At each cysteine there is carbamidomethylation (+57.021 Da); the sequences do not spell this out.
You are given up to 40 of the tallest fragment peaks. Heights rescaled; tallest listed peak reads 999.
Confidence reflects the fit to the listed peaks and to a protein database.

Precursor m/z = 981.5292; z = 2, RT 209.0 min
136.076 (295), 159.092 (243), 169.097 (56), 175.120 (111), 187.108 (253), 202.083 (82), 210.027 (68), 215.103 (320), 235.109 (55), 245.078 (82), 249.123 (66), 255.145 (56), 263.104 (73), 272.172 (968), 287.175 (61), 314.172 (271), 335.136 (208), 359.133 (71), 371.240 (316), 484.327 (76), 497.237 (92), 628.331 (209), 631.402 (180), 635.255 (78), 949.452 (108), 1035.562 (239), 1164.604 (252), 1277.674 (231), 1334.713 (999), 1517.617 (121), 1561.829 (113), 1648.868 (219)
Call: DVVSNIGLEQEFFLVPR (prob. 0.90)
Precursor error: +9.2 ppm | Matched intensity: 76% | Cleavages seen: 12 of 16 | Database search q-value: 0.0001
Peak annotations:
175.120: y1
272.172: y2
371.240: y3
484.327: y4
631.402: y5
1035.562: y8
1164.604: y9
1277.674: y10
1334.713: y11
1561.829: y13
1648.868: y14
215.103: b2
314.172: b3
628.331: b6
255.145: y2-NH3
497.237: b5-H2O
187.108: a2
202.083: internal SN

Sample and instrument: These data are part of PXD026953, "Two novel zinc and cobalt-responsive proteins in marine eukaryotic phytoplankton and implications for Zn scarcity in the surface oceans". Sample conditions: organism: Thalassiosira pseudonana; strain: CCMP1335; material: whole cells; treatment: zinc added (no cobalt); time: log phase; medium: EDTA-buffered trace metal seawater medium. Protein cleavage by trypsin. Run on Q Exactive.